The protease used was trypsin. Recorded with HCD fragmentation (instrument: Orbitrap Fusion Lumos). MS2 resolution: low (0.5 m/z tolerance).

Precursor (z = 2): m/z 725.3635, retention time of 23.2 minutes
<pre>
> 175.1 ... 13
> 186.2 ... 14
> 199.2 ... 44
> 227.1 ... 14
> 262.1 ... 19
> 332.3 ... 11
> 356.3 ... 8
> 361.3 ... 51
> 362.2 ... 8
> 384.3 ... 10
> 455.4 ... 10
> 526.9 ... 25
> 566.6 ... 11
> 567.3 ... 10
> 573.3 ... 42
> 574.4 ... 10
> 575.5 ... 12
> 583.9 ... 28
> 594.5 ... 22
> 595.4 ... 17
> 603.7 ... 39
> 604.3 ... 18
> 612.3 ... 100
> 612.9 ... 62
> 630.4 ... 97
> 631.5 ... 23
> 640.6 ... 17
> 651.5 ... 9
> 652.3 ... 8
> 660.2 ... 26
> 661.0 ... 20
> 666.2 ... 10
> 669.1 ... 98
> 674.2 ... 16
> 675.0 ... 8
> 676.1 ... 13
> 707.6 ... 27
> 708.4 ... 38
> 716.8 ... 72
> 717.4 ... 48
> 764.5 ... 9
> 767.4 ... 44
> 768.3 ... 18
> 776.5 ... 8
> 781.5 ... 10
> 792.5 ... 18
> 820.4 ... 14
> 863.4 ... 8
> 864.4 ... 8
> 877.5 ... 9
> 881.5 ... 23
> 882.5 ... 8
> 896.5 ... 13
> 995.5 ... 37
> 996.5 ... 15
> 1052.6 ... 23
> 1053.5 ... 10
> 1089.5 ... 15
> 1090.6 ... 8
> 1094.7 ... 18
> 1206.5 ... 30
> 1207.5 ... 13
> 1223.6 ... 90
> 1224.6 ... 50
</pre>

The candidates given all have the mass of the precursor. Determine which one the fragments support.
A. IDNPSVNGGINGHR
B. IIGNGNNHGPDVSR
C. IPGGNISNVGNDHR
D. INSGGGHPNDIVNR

IIGNGNNHGPDVSR, listed as B.

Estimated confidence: 0.99
Matched peaks: y1 (175.1), a2 (199.2), b2 (227.1), y2 (262.1), y3 (361.3), y3 isotope (362.2), y7++ (384.3), b5 (455.4), y10++ (526.9), y5 (573.3), y5 isotope (574.4), y11++ (583.9), y12++ (612.3), y6 (630.4), y6 isotope (631.5), y13++ (669.1), p-H2O++ (716.8), y7 (767.4), y7 isotope (768.3), a8 (792.5), b8 (820.4), b9 (877.5), y8 (881.5), y8 isotope (882.5), y9 (995.5), y9 isotope (996.5), y10 (1052.6), y10 isotope (1053.5), b11 (1089.5), b11 isotope (1090.6), y12 (1223.6), y12 isotope (1224.6)